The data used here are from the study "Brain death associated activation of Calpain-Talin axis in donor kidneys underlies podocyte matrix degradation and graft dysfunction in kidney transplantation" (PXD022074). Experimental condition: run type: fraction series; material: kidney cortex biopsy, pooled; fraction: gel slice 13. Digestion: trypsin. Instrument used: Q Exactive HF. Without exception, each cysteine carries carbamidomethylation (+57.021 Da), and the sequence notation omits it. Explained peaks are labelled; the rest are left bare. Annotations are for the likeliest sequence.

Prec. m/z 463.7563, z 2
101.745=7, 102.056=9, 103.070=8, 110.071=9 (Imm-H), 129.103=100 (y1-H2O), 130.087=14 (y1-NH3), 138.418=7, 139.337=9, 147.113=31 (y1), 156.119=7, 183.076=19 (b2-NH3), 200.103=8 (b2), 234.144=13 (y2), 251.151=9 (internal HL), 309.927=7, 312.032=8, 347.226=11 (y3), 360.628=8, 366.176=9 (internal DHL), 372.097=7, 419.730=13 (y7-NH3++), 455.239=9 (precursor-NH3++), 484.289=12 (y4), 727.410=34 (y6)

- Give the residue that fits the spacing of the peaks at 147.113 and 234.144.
  They sit 87.031 apart, and that matches serine (S) (residue mass 87.032).

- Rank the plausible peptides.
  AQKDHLSK
Conf.: 0.99

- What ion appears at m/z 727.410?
  m/z 727.410 is labelled y6, which refers to the last 6 residues (KDHLSK), charge 1+.

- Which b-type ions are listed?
  b2.

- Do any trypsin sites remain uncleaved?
  Missed cleavages: 1; C-terminal to K3.